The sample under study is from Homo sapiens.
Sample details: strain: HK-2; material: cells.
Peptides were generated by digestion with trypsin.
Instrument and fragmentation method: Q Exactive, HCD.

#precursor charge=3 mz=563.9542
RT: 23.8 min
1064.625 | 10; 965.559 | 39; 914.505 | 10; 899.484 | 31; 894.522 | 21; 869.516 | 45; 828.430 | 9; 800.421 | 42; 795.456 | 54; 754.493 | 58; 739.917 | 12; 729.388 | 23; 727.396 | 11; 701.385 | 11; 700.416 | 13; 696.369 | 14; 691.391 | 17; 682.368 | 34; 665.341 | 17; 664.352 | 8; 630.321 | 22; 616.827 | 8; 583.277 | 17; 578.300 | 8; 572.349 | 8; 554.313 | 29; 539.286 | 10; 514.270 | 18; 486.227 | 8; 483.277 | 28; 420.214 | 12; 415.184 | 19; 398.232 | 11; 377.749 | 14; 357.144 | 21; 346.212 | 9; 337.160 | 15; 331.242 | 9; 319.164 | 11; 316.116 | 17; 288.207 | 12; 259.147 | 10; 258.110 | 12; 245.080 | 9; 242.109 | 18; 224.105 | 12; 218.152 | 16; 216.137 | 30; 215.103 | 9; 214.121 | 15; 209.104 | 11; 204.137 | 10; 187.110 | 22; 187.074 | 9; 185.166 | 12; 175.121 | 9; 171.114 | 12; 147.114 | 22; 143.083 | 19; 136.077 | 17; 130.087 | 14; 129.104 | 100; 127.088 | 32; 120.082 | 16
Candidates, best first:
1) AADAEGYLAHPVNAYK, high
Chemical formula: C76H112N20O24 | Calculated monoisotopic mass: 1688.8158 Da | Share of listed intensity explained: 20% | Bonds covered: 7 of 15 | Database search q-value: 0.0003 | Protein match: Prolyl 4-hydroxylase subunit alpha-2 (P4HA2, O15460) | Location: 73-88 | Protein's organism: Homo sapiens | Precursor neutral mass: 1688.841 Da
Interpreted peaks:
1064.625 | 10 unknown; 965.559 | 39 unknown; 914.505 | 10 unknown; 899.484 | 31 y8; 894.522 | 21 unknown; 869.516 | 45 unknown; 828.430 | 9 y7; 800.421 | 42 unknown; 795.456 | 54 unknown; 754.493 | 58 unknown; 739.917 | 12 unknown; 729.388 | 23 unknown; 727.396 | 11 unknown; 701.385 | 11 unknown; 700.416 | 13 unknown; 696.369 | 14 unknown; 691.391 | 17 y6; 682.368 | 34 unknown; 665.341 | 17 unknown; 664.352 | 8 unknown; 630.321 | 22 unknown; 616.827 | 8 y11(2+); 583.277 | 17 unknown; 578.300 | 8 unknown; 572.349 | 8 unknown; 554.313 | 29 unknown; 539.286 | 10 unknown; 514.270 | 18 unknown; 486.227 | 8 unknown; 483.277 | 28 unknown; 420.214 | 12 unknown; 415.184 | 19 unknown; 398.232 | 11 unknown; 377.749 | 14 unknown; 357.144 | 21 unknown; 346.212 | 9 unknown; 337.160 | 15 unknown; 331.242 | 9 unknown; 319.164 | 11 unknown; 316.116 | 17 unknown; 288.207 | 12 unknown; 259.147 | 10 unknown; 258.110 | 12 b3; 245.080 | 9 unknown; 242.109 | 18 unknown; 224.105 | 12 unknown; 218.152 | 16 unknown; 216.137 | 30 unknown; 215.103 | 9 unknown; 214.121 | 15 unknown; 209.104 | 11 unknown; 204.137 | 10 unknown; 187.110 | 22 unknown; 187.074 | 9 unknown; 185.166 | 12 unknown; 175.121 | 9 unknown; 171.114 | 12 unknown; 147.114 | 22 y1; 143.083 | 19 b2; 136.077 | 17 immonium Y; 130.087 | 14 y1-NH3; 129.104 | 100 y1-H2O; 127.088 | 32 unknown; 120.082 | 16 unknown